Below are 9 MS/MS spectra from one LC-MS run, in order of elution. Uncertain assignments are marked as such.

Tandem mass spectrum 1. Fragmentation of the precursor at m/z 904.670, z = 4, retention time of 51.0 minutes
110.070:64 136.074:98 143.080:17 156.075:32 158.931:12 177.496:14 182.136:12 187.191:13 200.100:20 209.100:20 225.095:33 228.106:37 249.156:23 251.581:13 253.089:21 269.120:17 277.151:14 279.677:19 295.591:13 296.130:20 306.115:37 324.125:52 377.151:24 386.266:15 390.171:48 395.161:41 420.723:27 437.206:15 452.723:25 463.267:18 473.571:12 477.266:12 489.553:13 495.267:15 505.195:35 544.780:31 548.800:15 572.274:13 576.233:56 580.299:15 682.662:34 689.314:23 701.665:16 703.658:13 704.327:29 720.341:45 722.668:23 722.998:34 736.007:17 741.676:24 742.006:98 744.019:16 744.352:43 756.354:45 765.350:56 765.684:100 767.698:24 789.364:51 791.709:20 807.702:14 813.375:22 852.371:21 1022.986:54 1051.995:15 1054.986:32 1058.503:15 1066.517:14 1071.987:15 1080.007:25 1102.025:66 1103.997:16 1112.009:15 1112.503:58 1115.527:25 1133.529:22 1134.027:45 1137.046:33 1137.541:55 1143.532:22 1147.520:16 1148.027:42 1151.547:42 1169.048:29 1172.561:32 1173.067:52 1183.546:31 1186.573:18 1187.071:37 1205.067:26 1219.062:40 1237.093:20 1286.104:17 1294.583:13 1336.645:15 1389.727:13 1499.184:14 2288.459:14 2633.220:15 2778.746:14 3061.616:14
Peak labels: b21^3 13C at 765.684; immonium Y at 136.074; immonium H at 110.070; y5 at 576.233; b21^3 at 765.350; int. AN(+0.98)H at 324.125; y3 at 390.171; b21^2 13C at 1148.027; int. AN(+0.98)HA at 395.161; y4 at 505.195; b19^3 13C at 722.998; b18^2 at 1054.986; b8^2 at 544.780; b6^2 at 452.723; b20^3 at 741.676; y6 at 689.314; b19^3 at 722.668; y7 at 852.371; int. GAA at 200.100; b21^2 at 1147.520; b1 at 386.266; b9^2 at 580.299; b20^2 at 1112.009; int. IAN(+0.98)H at 437.206; b18^3 at 703.658; int. SLYI at 477.266
Top hit: (+229.16)-RAEM(+15.99)NGLAAQGRYEGSGDGGAAAQSLYIAN(+0.98)HAY
ID confidence: 0.90
Bond coverage: 13 of 32 | Source protein: Fructose-bisphosphate aldolase C (Aldoc, P05063) | Stretches of unproven order: A2-G6, L7-A8, Q10-D18, A22-L26, H31-Y33

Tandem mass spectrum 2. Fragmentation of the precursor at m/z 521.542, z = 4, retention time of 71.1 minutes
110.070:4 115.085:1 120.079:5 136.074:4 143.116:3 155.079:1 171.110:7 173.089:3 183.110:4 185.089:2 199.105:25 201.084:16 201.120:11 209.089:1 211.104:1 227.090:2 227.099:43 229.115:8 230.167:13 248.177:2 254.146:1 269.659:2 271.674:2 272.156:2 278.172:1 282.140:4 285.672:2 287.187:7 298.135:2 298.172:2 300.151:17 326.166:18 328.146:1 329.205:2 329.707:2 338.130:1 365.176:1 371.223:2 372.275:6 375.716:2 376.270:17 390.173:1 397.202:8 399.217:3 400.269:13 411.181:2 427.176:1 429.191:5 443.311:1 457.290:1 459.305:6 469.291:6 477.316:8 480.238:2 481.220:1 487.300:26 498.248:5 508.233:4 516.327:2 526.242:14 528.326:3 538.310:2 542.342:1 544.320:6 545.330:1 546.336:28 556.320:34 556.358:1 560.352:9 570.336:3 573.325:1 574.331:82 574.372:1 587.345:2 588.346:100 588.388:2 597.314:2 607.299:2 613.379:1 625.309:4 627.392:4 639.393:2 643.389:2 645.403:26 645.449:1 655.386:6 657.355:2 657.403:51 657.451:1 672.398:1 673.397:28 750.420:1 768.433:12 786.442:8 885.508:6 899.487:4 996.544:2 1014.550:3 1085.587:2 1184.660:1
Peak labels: b4 at 574.331; y4 at 657.403; int. PE at 227.099; b4-H2O at 556.320; a4 at 546.336; b5 at 673.397; b3 at 487.300; a5 at 645.403; int. PE-CO at 199.105; int. VPE at 326.166; y1 at 376.270; int. EVA at 300.151; int. AE at 201.084; int. PEVAE at 526.242; tag ion at 230.167; b2 at 400.269; y5-H2O at 768.433; int. LS at 201.120; y3 at 560.352; y5 at 786.442; int. EV at 229.115; int. PEVA at 397.202; y2 at 477.316; b1 at 287.187; int. VA at 171.110; b5-H2O at 655.386; a2 at 372.275; y6 at 885.508; b3-H2O at 469.291; a3 at 459.305; int. EVAE at 429.191; int. PT(-18.01)T at 282.140; b7 at 899.487; int. LS-H2O at 183.110; int. PEVAEV at 625.309; y7 at 1014.550; int. VA-CO at 143.116; int. VAEV at 399.217; int. AE-CO at 173.089; int. T(-18.01)T at 185.089; y4-H2O at 639.393; y8 at 1085.587; y3-H2O^2 at 271.674; int. EPT(-18.01)T at 411.181; y10^2 at 657.355; y7-H2O at 996.544; y4^2 at 329.205; y3-H2O at 542.342; int. EV-H2O at 211.104; y9 at 1184.660; int. PE-H2O at 209.089
Top hit: (+229.16)-GLSSVPEVAEVEPT(-18.01)TK(+229.16)
ID confidence: 0.70
Could also be: (+229.16)-GLSSVPEVAEVEPTT(-18.01)K(+229.16) (0.15)
Same sequence; the site is what is uncertain.
Source protein: Microtubule-associated protein 2 (Map2, P20357)

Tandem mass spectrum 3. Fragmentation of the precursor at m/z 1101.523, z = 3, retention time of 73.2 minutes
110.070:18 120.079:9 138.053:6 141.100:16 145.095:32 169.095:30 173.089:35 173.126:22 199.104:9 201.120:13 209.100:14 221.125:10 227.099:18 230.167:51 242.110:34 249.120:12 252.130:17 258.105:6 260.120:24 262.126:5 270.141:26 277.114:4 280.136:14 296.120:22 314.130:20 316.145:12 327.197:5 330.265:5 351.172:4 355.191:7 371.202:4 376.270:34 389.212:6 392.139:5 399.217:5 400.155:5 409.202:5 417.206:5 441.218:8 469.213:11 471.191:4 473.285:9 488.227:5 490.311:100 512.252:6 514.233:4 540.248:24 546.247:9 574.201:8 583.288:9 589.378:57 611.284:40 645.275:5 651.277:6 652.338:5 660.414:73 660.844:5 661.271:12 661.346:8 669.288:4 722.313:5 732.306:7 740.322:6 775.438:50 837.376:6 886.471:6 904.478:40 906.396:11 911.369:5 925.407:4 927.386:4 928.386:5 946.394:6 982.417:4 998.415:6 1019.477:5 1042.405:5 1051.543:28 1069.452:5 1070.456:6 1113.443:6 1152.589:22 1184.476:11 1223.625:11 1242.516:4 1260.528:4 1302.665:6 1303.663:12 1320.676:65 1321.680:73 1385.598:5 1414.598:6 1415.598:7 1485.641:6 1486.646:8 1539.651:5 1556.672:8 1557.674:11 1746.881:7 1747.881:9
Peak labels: y2 at 490.311; y4 at 660.414; y10 13C at 1321.680; y10 at 1320.676; y3 at 589.378; tag ion at 230.167; y5 at 775.438; y6 at 904.478; int. PYAHAA at 611.284; b2 at 173.089; b3-H2O at 242.110; y1 at 376.270; a2 at 145.095; int. AP at 169.095; y7 at 1051.543; int. PAT at 270.141; int. PYAHA at 540.248; b3 at 260.120; y8 at 1152.589; int. SI-CO at 173.126; int. PES-H2O at 296.120; int. PES at 314.130; int. EP at 227.099; immonium H at 110.070; int. PAT-H2O at 252.130; int. AP-CO at 141.100; int. AH at 209.100; int. AHA at 280.136; int. SI at 201.120; int. SID at 316.145; y10-NH3 at 1303.663; int. PATFED at 661.271; int. TF at 249.120; b15 13C at 1557.674; y9 at 1223.625; int. PYAH at 469.213; int. TF-CO at 221.125; y14 13C at 1747.881; int. PATFE at 546.247; y2-NH3 at 473.285; int. EP-CO at 199.104; immonium F at 120.079; b15 at 1556.672; b14 13C at 1486.646; y10^2 13C at 661.346; b4-H2O at 355.191; b13 13C at 1415.598; y14 at 1746.881; y10-H2O at 1302.665; y6-H2O at 886.471; int. QE at 258.105; b13 at 1414.598; b9 at 946.394; b14 at 1485.641; int. FED at 392.139; y10^2 at 660.844; b5 at 488.227; b9-H2O at 928.386; b15-NH3 at 1539.651; int. PATF at 417.206; int. AHAA at 351.172; int. FE at 277.114
Top hit: TASIDSNQEPYAHAAPESIPATFEDAVNK(+229.16)
ID confidence: 0.99
Bond coverage: 17 of 28 | Source protein: NAD-dependent malic enzyme, mitochondrial (Me2, Q99KE1) | Stretches of unproven order: T1-A2, I4-D5, S6-E9, P10-H13, P16-I19

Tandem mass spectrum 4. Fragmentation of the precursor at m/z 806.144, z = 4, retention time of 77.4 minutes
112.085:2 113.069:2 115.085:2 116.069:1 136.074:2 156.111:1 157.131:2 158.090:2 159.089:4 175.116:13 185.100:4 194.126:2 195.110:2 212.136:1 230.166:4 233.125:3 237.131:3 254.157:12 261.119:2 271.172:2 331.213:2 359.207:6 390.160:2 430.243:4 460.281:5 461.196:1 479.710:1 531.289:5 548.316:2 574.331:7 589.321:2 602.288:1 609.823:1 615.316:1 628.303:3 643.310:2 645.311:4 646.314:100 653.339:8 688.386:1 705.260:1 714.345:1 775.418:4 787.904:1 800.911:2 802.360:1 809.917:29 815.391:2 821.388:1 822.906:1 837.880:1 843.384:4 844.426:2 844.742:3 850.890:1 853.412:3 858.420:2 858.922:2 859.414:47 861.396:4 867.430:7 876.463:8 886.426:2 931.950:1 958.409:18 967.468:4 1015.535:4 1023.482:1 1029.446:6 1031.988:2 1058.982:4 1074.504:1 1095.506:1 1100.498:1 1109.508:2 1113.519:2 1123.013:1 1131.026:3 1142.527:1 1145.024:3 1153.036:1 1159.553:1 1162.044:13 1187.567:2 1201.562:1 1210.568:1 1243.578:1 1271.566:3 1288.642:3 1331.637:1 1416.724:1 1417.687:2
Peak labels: b4 at 646.314; y22^3 at 859.414; y14^2 at 809.917; y20^2 at 1162.044; y1 at 175.116; int. PR at 254.157; y11^2 at 653.339; y8 at 876.463; y15^2 at 867.430; b1 at 359.207; y4 at 460.281; b3 at 531.289; tag ion at 230.166; y9-NH3 at 1015.535; y7 at 775.418; immonium W at 159.089; y17^2 at 967.468; y17^3 at 645.311; b2 at 430.243; int. PY-CO at 233.125; b4-H2O at 628.303; int. PRPYE at 643.310; y18^2 at 1031.988; y2-NH3 at 271.172; y1-NH3 at 158.090; y15-NH3^2 at 858.922; y5 at 589.321; immonium R-NH3 at 112.085; a1 at 331.213; y12-NH3 at 1417.687; y15-H2O^2 at 858.420; y19^2 at 1113.519; y14-H2O^2 at 800.911; int. PY at 261.119; int. PYE at 390.160; immonium Y at 136.074; y6 at 688.386; y10^2 at 609.823; y16^2 at 931.950; int. PRPYEA at 714.345; b12^2 at 802.360; y18-NH3^2 at 1023.482; int. PYEA at 461.196; b13^2 at 837.880; int. PYEAEN(+0.98) at 705.260; y20-H2O^2 at 1153.036
Top hit: (+229.16)-EATDPRPYEAEN(+0.98)AIESWRTSVETALR
ID confidence: 0.99
Bond coverage: 20 of 25 | Source protein: F-actin-capping protein subunit alpha-2 (Capza2, P47754) | Stretches of unproven order: P5-R6, I14-E15, W17-R18, T23-L25

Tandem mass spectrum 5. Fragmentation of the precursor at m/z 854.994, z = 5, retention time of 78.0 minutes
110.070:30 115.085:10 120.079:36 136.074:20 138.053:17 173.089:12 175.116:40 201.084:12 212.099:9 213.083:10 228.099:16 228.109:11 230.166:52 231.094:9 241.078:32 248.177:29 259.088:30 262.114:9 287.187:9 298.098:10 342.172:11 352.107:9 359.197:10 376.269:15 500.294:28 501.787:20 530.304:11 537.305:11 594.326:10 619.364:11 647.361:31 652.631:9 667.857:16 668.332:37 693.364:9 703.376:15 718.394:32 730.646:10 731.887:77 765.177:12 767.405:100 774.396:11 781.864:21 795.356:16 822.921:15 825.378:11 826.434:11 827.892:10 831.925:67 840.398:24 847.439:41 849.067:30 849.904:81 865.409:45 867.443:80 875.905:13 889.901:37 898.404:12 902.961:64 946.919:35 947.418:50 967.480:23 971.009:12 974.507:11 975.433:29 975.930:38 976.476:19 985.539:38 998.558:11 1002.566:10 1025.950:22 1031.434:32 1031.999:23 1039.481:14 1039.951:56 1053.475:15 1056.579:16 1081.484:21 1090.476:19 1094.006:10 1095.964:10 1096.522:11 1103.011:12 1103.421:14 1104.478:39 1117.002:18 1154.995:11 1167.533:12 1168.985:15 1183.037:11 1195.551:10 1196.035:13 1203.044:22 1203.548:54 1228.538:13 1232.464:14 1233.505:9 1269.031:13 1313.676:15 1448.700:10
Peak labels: y14^2 at 767.405; y16^2 at 867.443; y13^2 at 731.887; y15^2 at 831.925; y17^2 at 902.961; b17^2 at 1039.951; tag ion at 230.166; b15^2 13C at 947.418; b6 at 847.439; y1 at 175.116; b18^2 at 1104.478; y8-NH3 at 985.539; b16^2 13C at 975.930; b14^2 at 889.901; immonium F at 120.079; b15^2 at 946.919; int. EE-H2O at 241.078; b17-NH3^2 at 1031.434; b5 at 718.394; b4 at 647.361; int. EE at 259.088; b16^2 at 975.433; b3 at 500.294; y18^2 at 967.480; y19^2 at 1031.999; b12^2 at 781.864; y8^2 at 501.787; b7 at 976.476; y11^2 at 667.857; y9-NH3 at 1056.579; y15-H2O^2 at 822.921; y12^2 at 703.376; b19^2 at 1168.985; b21^2 at 1269.031; int. AE at 201.084; int. AE-CO at 173.089; a4 at 619.364; b13^2 at 825.378; y20^2 at 1096.522; y9^2 at 537.305; y8 at 1002.566; y10^2 at 594.326; b18-NH3^2 at 1095.964; int. EE-CO at 231.094; int. NF at 262.114; b20^2 at 1233.505; b1 at 287.187; y5 at 693.364
Top hit: (+229.16)-GVNFAEEPMRSDSENGEEEEAAEAGAFNAPVINRFTR selected as M+1
ID confidence: 0.99
Bond coverage: 26 of 36 | Source protein: cAMP-dependent protein kinase type II-beta regulatory subunit (Prkar2b, P31324) | Stretches of unproven order: V2-N3, P8-D12, P30-I32, N33-T36

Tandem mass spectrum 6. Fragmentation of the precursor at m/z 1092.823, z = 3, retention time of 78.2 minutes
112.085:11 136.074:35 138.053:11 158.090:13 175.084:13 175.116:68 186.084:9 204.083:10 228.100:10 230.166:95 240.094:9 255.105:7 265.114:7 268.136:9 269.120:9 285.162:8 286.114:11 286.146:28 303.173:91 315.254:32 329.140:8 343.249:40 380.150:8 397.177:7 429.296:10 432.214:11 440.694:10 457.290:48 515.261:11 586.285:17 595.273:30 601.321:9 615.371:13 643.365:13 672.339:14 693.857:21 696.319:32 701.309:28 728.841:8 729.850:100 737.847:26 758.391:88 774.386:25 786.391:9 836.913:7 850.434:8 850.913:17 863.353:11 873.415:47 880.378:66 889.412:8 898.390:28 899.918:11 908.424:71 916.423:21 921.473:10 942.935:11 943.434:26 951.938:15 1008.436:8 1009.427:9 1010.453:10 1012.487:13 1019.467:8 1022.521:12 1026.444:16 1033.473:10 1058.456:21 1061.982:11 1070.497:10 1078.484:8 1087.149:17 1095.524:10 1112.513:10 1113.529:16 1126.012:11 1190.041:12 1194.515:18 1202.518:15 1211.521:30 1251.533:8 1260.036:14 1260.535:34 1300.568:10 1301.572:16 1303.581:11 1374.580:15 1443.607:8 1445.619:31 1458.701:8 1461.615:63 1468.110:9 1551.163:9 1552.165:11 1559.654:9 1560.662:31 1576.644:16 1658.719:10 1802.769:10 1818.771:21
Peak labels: b10^2 at 729.850; tag ion at 230.166; y2 at 303.173; b4 at 758.391; b13^2 at 908.424; y1 at 175.116; y6-H2O at 880.378; y11 at 1461.615; b2 at 457.290; b5 at 873.415; b1 at 343.249; immonium Y at 136.074; y20^2 13C at 1260.535; a1 at 315.254; y5 at 696.319; y9 at 1211.521; y4 at 595.273; y6 at 898.390; y2-NH3 at 286.146; b14-NH3^2 at 943.434; y14 at 1818.771; precursor-NH3^3 at 1087.149; b12^2 at 850.913; y12 at 1576.644; y7 at 1026.444; b7-NH3 at 1113.529; b14^2 at 951.938; y10 at 1374.580; y19^2 at 1202.518; b9^2 at 672.339; y20^2 at 1260.036; b6-NH3 at 1012.487; a3 at 615.371; b3 at 643.365; y1-NH3 at 158.090; b18^2 at 1190.041; b14-H2O^2 at 942.935; b16^2 at 1061.982; immonium R-NH3 at 112.085; b17^2 at 1126.012; b13-NH3^2 at 899.918; b6^2 at 515.261; y3 at 432.214; b15^2 at 1033.473; a2 at 429.296; y6-H2O^2 at 440.694; int. GQ at 186.084; y7-NH3 at 1009.427; b11^2 at 786.391; b10 at 1458.701; y20-NH3^2 at 1251.533; y2-H2O at 285.162; int. VND at 329.140; y11-H2O at 1443.607; y7-H2O at 1008.436; int. TY at 265.114
Top hit: (+229.16)-LNWDDRTVNDLEDSYGQQW(+15.99)TYEQR
ID confidence: 0.90
Bond coverage: 21 of 23 | Source protein: Sodium/potassium-transporting ATPase subunit alpha-3 (Atp1a3, Q6PIC6) | Stretches of unproven order: T7-N9

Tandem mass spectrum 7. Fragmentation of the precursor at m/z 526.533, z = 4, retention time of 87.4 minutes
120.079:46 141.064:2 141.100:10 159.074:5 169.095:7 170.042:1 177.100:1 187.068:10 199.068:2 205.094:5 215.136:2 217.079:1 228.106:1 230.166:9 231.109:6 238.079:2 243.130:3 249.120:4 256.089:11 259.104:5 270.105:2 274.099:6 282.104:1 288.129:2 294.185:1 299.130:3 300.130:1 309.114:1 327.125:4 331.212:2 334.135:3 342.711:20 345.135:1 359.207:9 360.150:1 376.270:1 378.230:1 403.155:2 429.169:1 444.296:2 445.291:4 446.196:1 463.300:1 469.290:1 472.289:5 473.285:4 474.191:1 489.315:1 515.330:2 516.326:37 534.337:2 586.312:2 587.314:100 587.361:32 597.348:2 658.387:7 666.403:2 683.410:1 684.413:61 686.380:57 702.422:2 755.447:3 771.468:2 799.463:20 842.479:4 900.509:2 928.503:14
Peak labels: no assignments
Top hit: unassigned

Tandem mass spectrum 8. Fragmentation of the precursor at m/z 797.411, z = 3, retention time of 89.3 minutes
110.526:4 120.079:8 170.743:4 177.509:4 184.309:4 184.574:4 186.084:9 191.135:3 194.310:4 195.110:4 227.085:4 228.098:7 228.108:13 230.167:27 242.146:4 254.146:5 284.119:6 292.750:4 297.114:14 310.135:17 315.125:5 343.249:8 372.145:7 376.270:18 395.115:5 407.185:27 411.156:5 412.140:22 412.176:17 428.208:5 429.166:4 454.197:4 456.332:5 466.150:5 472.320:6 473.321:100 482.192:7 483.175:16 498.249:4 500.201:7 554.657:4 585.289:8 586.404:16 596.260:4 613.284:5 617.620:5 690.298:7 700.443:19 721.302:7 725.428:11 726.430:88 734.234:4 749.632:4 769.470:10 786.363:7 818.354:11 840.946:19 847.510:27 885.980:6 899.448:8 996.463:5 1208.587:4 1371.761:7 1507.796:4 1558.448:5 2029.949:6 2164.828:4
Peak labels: y2 at 473.321; int. PPPD at 407.185; tag ion at 230.167; y5 at 847.510; b4-NH3 at 412.140; y13^2 at 840.946; y4 at 700.443; y1 at 376.270; int. PPD at 310.135; int. PGEQ at 412.176; b5-NH3 at 483.175; y3 at 586.404; b3-NH3 at 297.114; b2 at 186.084; immonium F at 120.079; a6 at 585.289; b5 at 500.201; y10 at 1371.761; int. GQDA at 372.145; b5-H2O at 482.192; int. PGE at 284.119; b4-H2O at 411.156; int. QDA at 315.125; int. QDAI at 428.208; b6 at 613.284; int. QI at 242.146; b6-NH3 at 596.260; int. PP at 195.110; b4 at 429.166
Top hit: QGQDAIPPPDPGEQIFNLPK(+229.16)
ID confidence: 0.99
Bond coverage: 11 of 19 | Source protein: Microtubule-associated protein RP/EB family member 2 (Mapre2, Q8R001) | Stretches of unproven order: Q1-G2, Q3-D4, P8-D10, P11-I15

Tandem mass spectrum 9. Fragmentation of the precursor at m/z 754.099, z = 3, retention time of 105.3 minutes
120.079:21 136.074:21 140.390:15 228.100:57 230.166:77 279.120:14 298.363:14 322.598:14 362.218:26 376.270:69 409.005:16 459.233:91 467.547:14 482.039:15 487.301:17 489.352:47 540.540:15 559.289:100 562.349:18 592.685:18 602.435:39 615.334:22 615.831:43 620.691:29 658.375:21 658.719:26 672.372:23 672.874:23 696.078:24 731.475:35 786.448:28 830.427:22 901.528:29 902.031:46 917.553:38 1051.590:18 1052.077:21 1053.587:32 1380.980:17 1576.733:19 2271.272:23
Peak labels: b6^2 at 559.289; b2 at 459.233; tag ion at 230.166; y1 at 376.270; y2 at 489.352; y11^2 13C at 902.031; b7^2 at 615.831; y3 at 602.435; y5 at 917.553; y4 at 731.475; y11^2 at 901.528; b8^2 13C at 672.874; b8^2 at 672.372; int. K(+229.16)E at 487.301
Top hit: (+229.16)-NN(+0.98)GK(+229.16)EDLIWEILK(+229.16)
ID confidence: 0.90
Could also be: (+229.16)-N(+0.98)NGK(+229.16)EDLIWEILK(+229.16) (0.05)
Same sequence; the site is what is uncertain.
Bond coverage: 8 of 12 | Source protein: Serotransferrin (Tf, Q921I1) | Stretches of unproven order: N1-N2, G3-D6

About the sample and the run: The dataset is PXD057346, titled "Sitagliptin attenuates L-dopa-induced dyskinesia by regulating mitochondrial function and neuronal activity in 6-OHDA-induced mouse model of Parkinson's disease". The sample material stems from Mus musculus. The sample: run type: fraction series; material: striatum; mixed conditions: vehicle + L-dopa and sitagliptin + L-dopa; fraction: fraction 11. The proteins were cleaved with trypsin. Which instrument and fragmentation? Orbitrap Exploris 240 and HCD.